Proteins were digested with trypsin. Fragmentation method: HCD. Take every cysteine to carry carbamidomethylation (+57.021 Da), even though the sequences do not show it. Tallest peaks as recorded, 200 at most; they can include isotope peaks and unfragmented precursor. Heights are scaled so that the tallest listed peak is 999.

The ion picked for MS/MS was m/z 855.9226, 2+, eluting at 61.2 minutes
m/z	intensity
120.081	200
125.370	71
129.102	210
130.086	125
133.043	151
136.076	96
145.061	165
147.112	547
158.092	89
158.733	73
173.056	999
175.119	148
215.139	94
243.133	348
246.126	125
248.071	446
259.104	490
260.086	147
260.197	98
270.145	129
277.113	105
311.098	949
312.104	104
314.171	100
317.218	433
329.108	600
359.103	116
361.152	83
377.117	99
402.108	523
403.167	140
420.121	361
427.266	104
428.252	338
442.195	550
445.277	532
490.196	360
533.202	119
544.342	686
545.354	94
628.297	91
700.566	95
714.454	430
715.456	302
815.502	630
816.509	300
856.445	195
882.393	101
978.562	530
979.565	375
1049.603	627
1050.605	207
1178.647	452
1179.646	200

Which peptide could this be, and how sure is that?
[+43.0058]-ESCLEAYTGIVQGLK
Estimated probability: 99%

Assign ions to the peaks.
129.10 -> y(1)-H2O | 130.09 -> y(1)-NH3 | 133.04 -> imm(C(cam)) | 136.08 -> imm(Y) | 145.06 -> a(1) | 147.11 -> y(1) | 173.06 -> b(1) | 215.14 -> int. LE-CO | 243.13 -> int. LE | 248.07 -> int. SC | 260.09 -> b(2) | 260.20 -> y(2) | 314.17 -> int. LEA | 317.22 -> y(3) | 361.15 -> int. SCL | 402.11 -> b(3)-H2O | 403.17 -> int. CLE | 420.12 -> b(3) | 427.27 -> y(4)-H2O | 428.25 -> y(4)-NH3 | 445.28 -> y(4) | 490.20 -> int. SCLE | 533.20 -> b(4) | 544.34 -> y(5) | 714.45 -> y(7) | 715.46 -> y(7) 13C | 815.50 -> y(8) | 816.51 -> y(8) 13C | 978.56 -> y(9) | 979.57 -> y(9) 13C | 1049.60 -> y(10) | 1050.61 -> y(10) 13C | 1178.65 -> y(11) | 1179.65 -> y(11) 13C

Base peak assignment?
m/z 173.056 is assigned as b(1), that is, the first residue (E), charge 1+.

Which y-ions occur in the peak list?
y1, y2, y3, y4, y5, y7, y8, y9, y10 and y11.